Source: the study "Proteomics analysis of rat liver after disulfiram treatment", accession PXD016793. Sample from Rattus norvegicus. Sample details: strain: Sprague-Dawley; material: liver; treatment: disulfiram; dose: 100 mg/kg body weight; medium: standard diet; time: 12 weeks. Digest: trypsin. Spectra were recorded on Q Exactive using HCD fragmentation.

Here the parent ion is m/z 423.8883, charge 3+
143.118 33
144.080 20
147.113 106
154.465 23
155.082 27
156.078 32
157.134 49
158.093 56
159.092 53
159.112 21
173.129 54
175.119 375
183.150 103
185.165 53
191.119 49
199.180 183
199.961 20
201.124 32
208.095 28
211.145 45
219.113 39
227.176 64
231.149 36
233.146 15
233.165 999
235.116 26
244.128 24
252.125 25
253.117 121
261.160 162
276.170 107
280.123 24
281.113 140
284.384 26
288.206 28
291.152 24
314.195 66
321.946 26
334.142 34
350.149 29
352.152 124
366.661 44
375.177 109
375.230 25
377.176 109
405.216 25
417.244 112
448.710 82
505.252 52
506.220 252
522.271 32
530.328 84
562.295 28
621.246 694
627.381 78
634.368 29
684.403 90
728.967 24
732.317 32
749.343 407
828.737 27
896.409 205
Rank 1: FLLFKDESDR
How sure: confident
Mods: none; Monoisotopic mass: 1268.6401 Da; Protein match: Hepatic triacylglycerol lipase (Lipc, P07867); Location: 51-60; Residues the ladder does not order: F1-L2, S8-D9
Fragment matches: [(158.093, "y1-NH3"), (175.119, "y1"), (199.180, "int(LL-CO)"), (227.176, "int(LL)"), (233.165, "a2"), (244.128, "int(KD)"), (261.160, "b2"), (276.170, "int(FK)"), (366.661, "y6-NH3²⁺"), (375.177, "y6²⁺"), (377.176, "y3"), (448.710, "y7²⁺"), (505.252, "y8²⁺"), (506.220, "y4"), (621.246, "y5"), (732.317, "y6-NH3"), (749.343, "y6"), (896.409, "y7")]